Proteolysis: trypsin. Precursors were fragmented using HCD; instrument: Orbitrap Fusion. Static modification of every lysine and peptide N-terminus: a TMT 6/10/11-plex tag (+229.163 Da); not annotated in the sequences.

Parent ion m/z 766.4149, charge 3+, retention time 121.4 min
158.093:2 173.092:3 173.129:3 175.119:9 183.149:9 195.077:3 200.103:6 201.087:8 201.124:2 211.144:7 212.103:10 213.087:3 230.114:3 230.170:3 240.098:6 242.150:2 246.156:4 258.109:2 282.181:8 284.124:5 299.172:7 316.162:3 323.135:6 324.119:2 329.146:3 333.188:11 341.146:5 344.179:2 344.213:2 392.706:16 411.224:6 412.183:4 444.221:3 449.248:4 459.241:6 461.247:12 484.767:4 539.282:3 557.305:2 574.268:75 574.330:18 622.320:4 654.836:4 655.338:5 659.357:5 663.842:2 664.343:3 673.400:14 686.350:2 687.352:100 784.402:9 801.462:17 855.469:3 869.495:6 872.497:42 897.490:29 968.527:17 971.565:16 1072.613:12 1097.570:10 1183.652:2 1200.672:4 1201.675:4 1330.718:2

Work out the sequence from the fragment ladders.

Charge 3+ and m/z 766.4149 put the neutral mass of the precursor at 2296.223 Da.

The y ladder begins at 19.018 (water plus a proton) and is read from the C-terminus:
y1 175.119: +156.101 = R
y2 246.156: +71.037 = A
y3 333.188: +87.032 = S
y4 461.247: +128.059 = Q
y5 574.330: +113.083 = L/I
y6 673.400: +99.070 = V
y7 801.462: +128.062 = Q
y8 872.497: +71.035 = A
y9 971.565: +99.068 = V
y10 1072.613: +101.048 = T
y11 1200.672: +128.059 = Q
Remainder from the last y ion to MH+: 1096.56 = a stretch that the mass alone does not identify

b ions in order from the N-terminus, measured from a proton (1.007):
b1 344.213: +343.206 = N with the terminal +229.16
b2 459.241: +115.028 = D
b3 574.268: +115.027 = D
b4 687.352: +113.084 = L/I
b5 784.402: +97.050 = P
b6 897.490: +113.088 = L/I
b7 968.527: +71.037 = A
b8 1097.570: +129.043 = E

matched_peptide = NDDIPIAEQTVAQVLQSAR; calculated_mass = 2296.223 Da. Note that the steps do not separate L from I.

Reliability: firm
Identified fragments: 158.093: y_1-NH3 | 173.092: internal AE-CO | 173.129: internal TV-CO | 175.119: y_1 | 183.149: internal IP-CO | 200.103: internal AQ | 201.087: internal AE | 201.124: internal TV | 211.144: internal IP | 212.103: internal QT-H2O | 230.114: internal QT | 230.170: cleaved tag | 240.098: internal EQ-H2O | 242.150: internal LQ | 246.156: y_2 | 258.109: internal EQ | 282.181: internal PIA | 299.172: internal VAQ | 316.162: y_3-NH3 | 329.146: internal AEQ | 333.188: y_3 | 344.213: b_1 | 411.224: internal PIAE | 444.221: y_4-NH3 | 459.241: b_2 | 461.247: y_4 | 539.282: internal PIAEQ | 557.305: y_5-NH3 | 574.268: b_3 | 574.330: y_5 | 659.357: a_4 | 673.400: y_6 | 687.352: b_4 | 784.402: b_5 | 801.462: y_7 | 855.469: y_8-NH3 | 869.495: a_6 | 872.497: y_8 | 897.490: b_6 | 968.527: b_7 | 971.565: y_9 | 1072.613: y_10 | 1097.570: b_8 | 1183.652: y_11-NH3 | 1200.672: y_11 | 1201.675: y_11 13C